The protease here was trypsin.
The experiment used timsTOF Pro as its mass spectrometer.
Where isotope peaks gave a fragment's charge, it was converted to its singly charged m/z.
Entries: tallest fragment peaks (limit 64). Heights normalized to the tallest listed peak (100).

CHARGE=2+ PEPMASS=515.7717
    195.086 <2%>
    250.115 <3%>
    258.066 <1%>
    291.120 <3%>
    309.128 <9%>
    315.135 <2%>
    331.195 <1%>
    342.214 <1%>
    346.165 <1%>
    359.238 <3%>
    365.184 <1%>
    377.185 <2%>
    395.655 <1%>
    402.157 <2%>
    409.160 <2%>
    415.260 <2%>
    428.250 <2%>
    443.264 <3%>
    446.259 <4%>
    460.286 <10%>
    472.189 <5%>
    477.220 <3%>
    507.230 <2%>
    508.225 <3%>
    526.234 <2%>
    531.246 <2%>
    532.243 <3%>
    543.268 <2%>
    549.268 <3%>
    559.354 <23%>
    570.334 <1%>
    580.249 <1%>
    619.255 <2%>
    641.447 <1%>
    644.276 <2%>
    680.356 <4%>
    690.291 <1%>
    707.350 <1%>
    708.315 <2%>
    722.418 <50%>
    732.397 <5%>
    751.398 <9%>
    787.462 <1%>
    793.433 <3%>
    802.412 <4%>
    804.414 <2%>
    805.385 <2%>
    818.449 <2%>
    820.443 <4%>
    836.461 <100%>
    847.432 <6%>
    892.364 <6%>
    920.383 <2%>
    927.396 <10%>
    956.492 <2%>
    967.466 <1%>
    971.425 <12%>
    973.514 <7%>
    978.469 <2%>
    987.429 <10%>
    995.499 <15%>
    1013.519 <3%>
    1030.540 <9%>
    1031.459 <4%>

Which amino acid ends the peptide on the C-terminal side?
R (arginine).

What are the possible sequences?
GHNYVTAIR (secure)

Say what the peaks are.
b2	195.086
b3-H2O	291.120
b3	309.128
y3-NH3	342.214
y3	359.238
y4-NH3	443.264
y4	460.286
b4	472.189
y5	559.354
y6	722.418
y7-H2O	818.449
y7	836.461
y8-NH3	956.492
y8	973.514
precursor	1030.540

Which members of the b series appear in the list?
b2, b3 and b4.

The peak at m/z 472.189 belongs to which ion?
The peak at m/z 472.189 is the ion b4, which here means the first 4 residues (GHNY), charge 1+.